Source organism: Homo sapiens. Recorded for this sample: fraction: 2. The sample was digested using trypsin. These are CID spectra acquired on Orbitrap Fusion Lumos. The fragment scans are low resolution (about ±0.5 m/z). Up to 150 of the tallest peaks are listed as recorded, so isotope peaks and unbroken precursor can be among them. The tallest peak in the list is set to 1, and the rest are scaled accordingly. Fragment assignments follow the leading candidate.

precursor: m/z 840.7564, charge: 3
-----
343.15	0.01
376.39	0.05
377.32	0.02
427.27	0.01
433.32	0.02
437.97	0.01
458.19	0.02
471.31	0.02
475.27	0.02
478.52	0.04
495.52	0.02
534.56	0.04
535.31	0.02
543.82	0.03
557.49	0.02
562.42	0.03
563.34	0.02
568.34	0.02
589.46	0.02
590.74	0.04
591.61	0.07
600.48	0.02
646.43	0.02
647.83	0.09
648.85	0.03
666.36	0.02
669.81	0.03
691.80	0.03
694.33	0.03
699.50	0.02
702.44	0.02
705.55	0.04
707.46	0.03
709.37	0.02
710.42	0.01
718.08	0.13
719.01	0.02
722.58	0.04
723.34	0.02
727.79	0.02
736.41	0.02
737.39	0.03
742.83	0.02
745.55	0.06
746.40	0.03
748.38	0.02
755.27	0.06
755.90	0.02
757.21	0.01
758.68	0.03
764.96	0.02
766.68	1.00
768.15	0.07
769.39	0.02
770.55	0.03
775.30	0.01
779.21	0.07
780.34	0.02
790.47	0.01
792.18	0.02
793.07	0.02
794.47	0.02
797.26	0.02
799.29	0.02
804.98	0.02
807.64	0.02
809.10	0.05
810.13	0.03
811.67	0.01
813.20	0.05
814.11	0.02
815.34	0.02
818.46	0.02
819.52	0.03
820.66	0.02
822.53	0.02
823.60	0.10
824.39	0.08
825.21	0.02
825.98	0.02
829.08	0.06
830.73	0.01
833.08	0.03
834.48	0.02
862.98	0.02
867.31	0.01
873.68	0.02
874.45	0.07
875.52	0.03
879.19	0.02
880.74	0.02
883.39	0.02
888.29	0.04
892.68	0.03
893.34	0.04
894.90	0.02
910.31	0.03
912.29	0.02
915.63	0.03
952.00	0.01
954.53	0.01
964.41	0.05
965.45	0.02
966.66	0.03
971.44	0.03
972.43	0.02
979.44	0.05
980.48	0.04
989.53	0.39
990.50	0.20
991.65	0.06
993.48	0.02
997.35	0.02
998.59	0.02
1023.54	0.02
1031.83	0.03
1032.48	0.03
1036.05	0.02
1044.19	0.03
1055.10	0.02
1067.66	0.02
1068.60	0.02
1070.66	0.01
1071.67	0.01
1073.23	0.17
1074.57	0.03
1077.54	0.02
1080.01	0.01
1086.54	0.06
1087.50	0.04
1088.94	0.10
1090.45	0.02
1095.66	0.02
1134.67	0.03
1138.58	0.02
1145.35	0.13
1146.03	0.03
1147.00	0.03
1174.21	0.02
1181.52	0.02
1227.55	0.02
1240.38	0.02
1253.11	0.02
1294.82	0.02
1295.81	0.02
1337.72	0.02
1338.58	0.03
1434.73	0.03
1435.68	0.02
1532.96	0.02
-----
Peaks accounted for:
ion	m/z
y12²⁺	718.08
y13²⁺	766.68
y14²⁺	823.60
b6	874.45
b6 M+1	875.52
y8	964.41
y8 M+1	965.45
b7-H2O	971.44
b7-H2O M+1	972.43
b7	989.53
b7 M+1	990.50
y9	1077.54
b8	1086.54
b8 M+1	1087.50
b17²⁺	1088.94
b18²⁺	1145.35
y11	1337.72
y12	1434.73
y12 M+1	1435.68
Sequence: (+229.16)-LSSEVEDPPPYLMMDELLGR
Reliability: 0.90
Mods: a TMT 6/10/11-plex tag on the N-terminus
Chemical formula: C108[13C]4H179N24[15N]O36S2
Precursor mass error: -0.7 ppm
Intensity explained: 41%
Backbone bonds with an ion: 8 of 19
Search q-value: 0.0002
Taxon: Homo sapiens